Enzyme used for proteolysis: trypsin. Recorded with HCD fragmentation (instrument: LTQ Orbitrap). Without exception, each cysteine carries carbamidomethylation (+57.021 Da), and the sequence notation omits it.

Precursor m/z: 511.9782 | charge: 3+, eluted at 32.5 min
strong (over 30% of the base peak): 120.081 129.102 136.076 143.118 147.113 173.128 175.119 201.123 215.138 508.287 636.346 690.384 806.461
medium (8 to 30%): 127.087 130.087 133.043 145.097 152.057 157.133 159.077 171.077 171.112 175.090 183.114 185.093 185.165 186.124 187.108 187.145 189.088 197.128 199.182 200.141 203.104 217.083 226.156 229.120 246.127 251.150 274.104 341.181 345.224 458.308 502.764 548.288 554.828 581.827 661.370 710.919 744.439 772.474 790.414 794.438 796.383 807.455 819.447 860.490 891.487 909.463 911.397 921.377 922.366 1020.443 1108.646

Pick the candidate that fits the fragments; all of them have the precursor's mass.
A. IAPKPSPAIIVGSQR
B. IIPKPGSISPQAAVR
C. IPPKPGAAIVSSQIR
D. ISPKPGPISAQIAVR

D = ISPKPGPISAQIAVR.

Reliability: 99%
Labelled peaks: y1 at 175.119, y3 at 345.224, y4 at 458.308, y7 at 744.439, y11 at 1108.646, y11^2 at 554.828, y14^2 at 710.919, b2 at 201.123, b2-H2O at 183.114, b8-H2O at 772.474, b9-NH3 at 860.490, a2 at 173.128